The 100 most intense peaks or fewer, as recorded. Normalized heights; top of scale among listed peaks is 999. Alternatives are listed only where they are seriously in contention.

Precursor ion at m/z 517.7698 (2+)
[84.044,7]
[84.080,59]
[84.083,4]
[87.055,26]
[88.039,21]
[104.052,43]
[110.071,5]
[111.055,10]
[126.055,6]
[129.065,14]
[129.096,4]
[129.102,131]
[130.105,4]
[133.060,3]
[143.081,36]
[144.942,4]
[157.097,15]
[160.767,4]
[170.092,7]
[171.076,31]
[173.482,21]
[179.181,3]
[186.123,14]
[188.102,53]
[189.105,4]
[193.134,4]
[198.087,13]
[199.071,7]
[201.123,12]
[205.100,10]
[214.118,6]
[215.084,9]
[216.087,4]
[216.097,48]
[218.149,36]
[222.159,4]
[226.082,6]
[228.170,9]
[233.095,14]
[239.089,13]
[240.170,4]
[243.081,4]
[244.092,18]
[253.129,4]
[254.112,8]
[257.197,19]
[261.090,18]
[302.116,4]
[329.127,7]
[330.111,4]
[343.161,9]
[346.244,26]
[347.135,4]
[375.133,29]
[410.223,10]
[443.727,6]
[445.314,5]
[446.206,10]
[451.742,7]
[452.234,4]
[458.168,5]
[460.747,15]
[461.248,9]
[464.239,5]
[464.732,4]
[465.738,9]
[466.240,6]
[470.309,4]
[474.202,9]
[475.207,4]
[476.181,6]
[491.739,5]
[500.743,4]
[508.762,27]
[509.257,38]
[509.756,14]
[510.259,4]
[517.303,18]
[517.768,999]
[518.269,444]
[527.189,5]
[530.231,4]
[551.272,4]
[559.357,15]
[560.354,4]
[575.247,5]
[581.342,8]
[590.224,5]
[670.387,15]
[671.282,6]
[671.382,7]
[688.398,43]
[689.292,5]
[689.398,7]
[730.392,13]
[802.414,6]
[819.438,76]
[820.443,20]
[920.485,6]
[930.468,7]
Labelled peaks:
  218.15 y2+
  346.24 y3+
  445.31 y4+
  559.36 y5+
  688.40 y6+
  819.44 y7+
  410.22 y7++
  920.49 y8+
  460.75 y8++
  216.10 b2+
  347.14 b3+
  476.18 b4+
  590.22 b5+
  689.29 b6+
  201.12 y2-NH3+
  670.39 y6-H2O+
  802.41 y7-NH3+
  451.74 y8-H2O++
  452.23 y8-NH3++
  198.09 b2-H2O+
  199.07 b2-NH3+
  329.13 b3-H2O+
  330.11 b3-NH3+
  458.17 b4-H2O+
  671.28 b6-H2O+
  464.24 b8-H2O++
  464.73 b8-NH3++
  87.06 a1+
  188.10 a2+
  508.76 parent-H2O++
  509.26 parent-NH3++
  517.77 parent++
  186.12 internal-NV-CO
  205.10 internal-TM-CO
  214.12 internal-NV
  215.08 internal-TM-H2O
  226.08 internal-EN-H2O
  228.17 internal-VK
  233.10 internal-TM
  243.08 internal-ME-H2O
  244.09 internal-EN
  257.20 internal-KK
  261.09 internal-ME
  343.16 internal-ENV
  375.13 internal-MEN
  470.31 internal-NVKK
  474.20 internal-MENV
  84.04 Imm-E-H2O
  84.08 Imm-K-NH3
  104.05 Imm-M
  189.11 a2+ 13C
  461.25 y8++ 13C
  475.21 internal-MENV 13C
  509.76 parent-NH3++ 13C
  510.26 parent-NH3++ 13C2
  518.27 parent++ 13C
  689.40 y6+ 13C
  820.44 y7+ 13C
Call: NTMENVKKA [99%]
Mods: none | Calculated monoisotopic mass: 1033.5226 Da | Protein: Splicing factor 1 (SF1, Q15637) | Location: 210-218 | Measured neutral mass: 1033.525 Da

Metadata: Organism: Homo sapiens. Conditions of this sample: run type: fraction series; strain: SK-N-MC expressing HLA-A*02:01; material: cells; health: Ewing sarcoma; treatment: interferon gamma; dose: 100 IU/mL; time: 24 h; extract: HLA class I peptides (bb7.2 immunoprecipitation); fraction: 8. No protease was added before measurement. Instrument: Orbitrap Fusion (fragmentation by HCD).